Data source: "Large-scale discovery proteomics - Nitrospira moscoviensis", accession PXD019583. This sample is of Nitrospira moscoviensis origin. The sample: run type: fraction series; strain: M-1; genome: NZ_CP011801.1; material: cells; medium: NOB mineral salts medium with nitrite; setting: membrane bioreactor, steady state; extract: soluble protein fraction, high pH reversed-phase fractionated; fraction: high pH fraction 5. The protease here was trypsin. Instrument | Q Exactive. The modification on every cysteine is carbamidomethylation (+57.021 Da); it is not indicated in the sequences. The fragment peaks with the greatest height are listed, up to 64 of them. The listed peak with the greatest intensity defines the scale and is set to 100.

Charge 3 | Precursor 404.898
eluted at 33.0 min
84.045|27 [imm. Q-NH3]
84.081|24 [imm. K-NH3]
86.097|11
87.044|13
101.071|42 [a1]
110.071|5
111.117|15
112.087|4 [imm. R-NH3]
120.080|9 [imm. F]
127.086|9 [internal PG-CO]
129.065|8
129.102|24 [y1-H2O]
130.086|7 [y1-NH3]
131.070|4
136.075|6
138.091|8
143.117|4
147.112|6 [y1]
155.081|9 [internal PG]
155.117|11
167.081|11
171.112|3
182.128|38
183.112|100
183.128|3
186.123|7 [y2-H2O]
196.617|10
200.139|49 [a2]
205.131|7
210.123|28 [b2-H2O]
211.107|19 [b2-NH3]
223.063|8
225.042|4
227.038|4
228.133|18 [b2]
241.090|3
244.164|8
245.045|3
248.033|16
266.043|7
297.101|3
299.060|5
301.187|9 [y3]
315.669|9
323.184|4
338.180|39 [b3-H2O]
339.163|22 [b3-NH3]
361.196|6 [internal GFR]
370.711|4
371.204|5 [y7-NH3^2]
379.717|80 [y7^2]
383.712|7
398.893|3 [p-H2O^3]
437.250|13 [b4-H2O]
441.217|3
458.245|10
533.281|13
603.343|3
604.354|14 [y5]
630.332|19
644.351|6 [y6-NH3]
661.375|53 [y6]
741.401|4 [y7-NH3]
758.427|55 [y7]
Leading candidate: QVQVPGFRPGK
Estimated probability: 99%
Also possible: none close
Modified residues: none; Elemental formula: C55H89N17O14; Share of listed intensity explained: 60%; Bonds covered: 6 of 10; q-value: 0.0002; Taxon: Nitrospira moscoviensis; Measured neutral mass: 1211.672 Da; Order not fixed by the main ion series: Q1-V2, Q3-V4, F7-R8, P9-G10